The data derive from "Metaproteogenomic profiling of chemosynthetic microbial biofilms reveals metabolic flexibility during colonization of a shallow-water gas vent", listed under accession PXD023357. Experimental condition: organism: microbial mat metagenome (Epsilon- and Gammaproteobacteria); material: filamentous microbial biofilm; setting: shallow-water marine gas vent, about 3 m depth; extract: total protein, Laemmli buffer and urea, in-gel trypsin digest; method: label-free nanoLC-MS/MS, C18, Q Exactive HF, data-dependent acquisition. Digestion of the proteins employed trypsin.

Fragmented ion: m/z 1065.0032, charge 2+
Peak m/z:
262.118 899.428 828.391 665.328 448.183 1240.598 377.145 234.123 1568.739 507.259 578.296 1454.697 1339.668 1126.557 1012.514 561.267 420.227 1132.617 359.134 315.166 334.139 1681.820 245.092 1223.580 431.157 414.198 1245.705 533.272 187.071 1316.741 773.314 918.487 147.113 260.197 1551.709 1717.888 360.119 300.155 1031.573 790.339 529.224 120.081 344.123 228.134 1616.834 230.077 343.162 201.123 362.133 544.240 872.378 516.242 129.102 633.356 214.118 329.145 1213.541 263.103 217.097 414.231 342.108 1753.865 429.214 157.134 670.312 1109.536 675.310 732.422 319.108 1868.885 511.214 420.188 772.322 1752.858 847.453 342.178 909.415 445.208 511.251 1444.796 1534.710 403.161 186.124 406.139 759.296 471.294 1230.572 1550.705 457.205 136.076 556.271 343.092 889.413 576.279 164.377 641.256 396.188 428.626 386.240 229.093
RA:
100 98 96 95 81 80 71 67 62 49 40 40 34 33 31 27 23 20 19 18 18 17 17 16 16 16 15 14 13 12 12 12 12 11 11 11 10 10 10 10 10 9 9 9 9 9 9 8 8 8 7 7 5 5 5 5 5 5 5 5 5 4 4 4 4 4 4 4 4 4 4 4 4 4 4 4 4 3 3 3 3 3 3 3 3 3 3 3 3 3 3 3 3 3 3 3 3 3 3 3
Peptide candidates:
1) NFDALNDVNNLAYSASC[Carbamidomethyl]IK - 0.99
Precursor mass error: +1.1 ppm | Intensity explained: 85%
What each peak is: 120.081 is Imm-F, 129.102 is y(1)-H2O, 136.076 is Imm-Y, 147.113 is y(1), 186.124 is internal VN-CO, 187.071 is internal DA, 214.118 is internal VN, 228.134 is internal LN, 229.093 is internal NN, 230.077 is internal ND, 234.123 is a(2), 245.092 is b(2)-NH3, 260.197 is y(2), 262.118 is b(2), 263.103 is internal FD, 300.155 is internal DAL, 319.108 is internal ASC[Carbamidomethyl], 329.145 is internal NDV, 334.139 is internal FDA, 342.178 is internal NNL, 343.162 is internal LND, 359.134 is b(3)-H2O, 360.119 is b(3)-NH3, 377.145 is b(3), 406.139 is internal SASC[Carbamidomethyl], 414.198 is internal DALN, 420.188 is a(4), 420.227 is y(3), 431.157 is b(4)-NH3, 448.183 is b(4), 507.259 is y(4), 533.272 is a(5), 544.240 is b(5)-NH3, 561.267 is b(5), 578.296 is y(5), 665.328 is y(6), 675.310 is b(6), 772.322 is b(7)-H2O, 773.314 is b(7)-NH3, 790.339 is b(7), 828.391 is y(7), 872.378 is b(8)-NH3, 889.413 is b(8), 899.428 is y(8), 1012.514 is y(9), 1109.536 is y(10)-NH3, 1126.557 is y(10), 1213.541 is b(11)-NH3, 1223.580 is y(11)-NH3, 1230.572 is b(11), 1240.598 is y(11), 1339.668 is y(12), 1454.697 is y(13), 1551.709 is b(14), 1568.739 is y(14), 1681.820 is y(15), 1752.858 is y(16), 1753.865 is y(16) M+1